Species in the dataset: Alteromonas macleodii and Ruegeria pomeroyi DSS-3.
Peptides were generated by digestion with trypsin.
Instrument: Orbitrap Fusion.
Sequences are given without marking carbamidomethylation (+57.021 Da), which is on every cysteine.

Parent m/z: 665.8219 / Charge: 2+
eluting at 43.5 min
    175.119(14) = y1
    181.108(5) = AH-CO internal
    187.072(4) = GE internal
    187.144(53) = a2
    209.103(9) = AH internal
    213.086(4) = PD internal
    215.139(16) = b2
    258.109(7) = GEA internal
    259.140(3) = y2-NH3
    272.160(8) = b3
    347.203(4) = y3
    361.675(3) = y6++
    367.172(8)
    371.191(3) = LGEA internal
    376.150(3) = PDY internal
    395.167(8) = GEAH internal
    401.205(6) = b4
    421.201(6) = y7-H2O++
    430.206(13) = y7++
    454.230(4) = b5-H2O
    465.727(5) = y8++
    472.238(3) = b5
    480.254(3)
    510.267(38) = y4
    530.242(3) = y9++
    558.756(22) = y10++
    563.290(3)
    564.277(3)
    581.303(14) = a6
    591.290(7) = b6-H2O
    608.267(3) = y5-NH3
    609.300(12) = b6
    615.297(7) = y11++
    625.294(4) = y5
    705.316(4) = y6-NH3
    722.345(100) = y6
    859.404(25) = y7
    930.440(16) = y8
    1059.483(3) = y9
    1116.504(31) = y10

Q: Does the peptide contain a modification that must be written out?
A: No modifications to list.

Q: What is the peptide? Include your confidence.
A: TLGEAHPDYATR 0.99

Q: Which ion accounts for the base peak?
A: m/z 722.345 is y6: the last 6 residues (PDYATR), charge 1+.

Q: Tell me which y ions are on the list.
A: y1, y3, y4, y5, y6, y7, y8, y9, y10 and y11.